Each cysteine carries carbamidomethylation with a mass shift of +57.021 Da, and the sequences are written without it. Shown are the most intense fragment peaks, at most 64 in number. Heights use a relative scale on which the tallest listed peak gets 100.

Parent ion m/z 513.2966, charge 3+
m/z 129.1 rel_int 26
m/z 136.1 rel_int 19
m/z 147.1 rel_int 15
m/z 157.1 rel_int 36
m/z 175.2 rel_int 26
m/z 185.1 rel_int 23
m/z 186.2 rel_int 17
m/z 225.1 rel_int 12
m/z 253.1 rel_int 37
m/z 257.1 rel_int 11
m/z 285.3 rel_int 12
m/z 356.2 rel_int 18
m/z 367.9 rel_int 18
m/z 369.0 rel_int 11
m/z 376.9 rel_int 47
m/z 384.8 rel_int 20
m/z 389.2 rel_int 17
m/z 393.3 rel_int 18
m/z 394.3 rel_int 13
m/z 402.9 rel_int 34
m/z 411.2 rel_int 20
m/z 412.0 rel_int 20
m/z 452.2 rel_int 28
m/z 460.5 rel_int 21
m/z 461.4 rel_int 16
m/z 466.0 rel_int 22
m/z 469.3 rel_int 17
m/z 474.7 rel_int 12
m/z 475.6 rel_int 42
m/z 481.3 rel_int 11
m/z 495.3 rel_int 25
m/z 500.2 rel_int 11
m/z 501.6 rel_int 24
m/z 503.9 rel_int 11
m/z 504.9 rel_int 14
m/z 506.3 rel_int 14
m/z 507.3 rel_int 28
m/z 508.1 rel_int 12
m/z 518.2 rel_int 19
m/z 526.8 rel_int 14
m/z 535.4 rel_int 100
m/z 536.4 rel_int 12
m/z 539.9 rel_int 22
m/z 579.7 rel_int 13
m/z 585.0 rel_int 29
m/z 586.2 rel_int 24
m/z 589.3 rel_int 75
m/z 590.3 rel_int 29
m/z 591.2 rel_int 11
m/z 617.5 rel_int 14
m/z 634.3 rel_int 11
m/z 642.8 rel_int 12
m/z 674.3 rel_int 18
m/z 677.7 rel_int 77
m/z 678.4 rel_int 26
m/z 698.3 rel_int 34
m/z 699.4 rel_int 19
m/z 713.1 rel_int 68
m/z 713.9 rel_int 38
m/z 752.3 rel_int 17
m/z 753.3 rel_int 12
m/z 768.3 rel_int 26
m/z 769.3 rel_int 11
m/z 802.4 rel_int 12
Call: KQLSFISPPAPQPK - possible
Peak assignments:
ion	m/z
y1	147.1
y4	469.3
y7^2	367.9
y8^2	411.2
y11^2	585.0
b2	257.1
b7^2	402.9
b10^2	535.4
y1-18 or b2^2	129.1

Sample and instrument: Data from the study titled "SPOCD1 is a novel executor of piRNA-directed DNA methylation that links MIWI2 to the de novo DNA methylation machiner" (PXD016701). The sample was sourced from Mus musculus. Sample details: material: foetal testis; time: embryonic day 16.5; genotype: Spocd1 HA-tagged (Spocd1HA/+); treatment: benzonase; extract: anti-HA immunoprecipitation. Proteins were cut into peptides with trypsin. Acquired on Orbitrap Fusion Lumos with HCD. The fragment scans are low resolution (about ±0.5 m/z).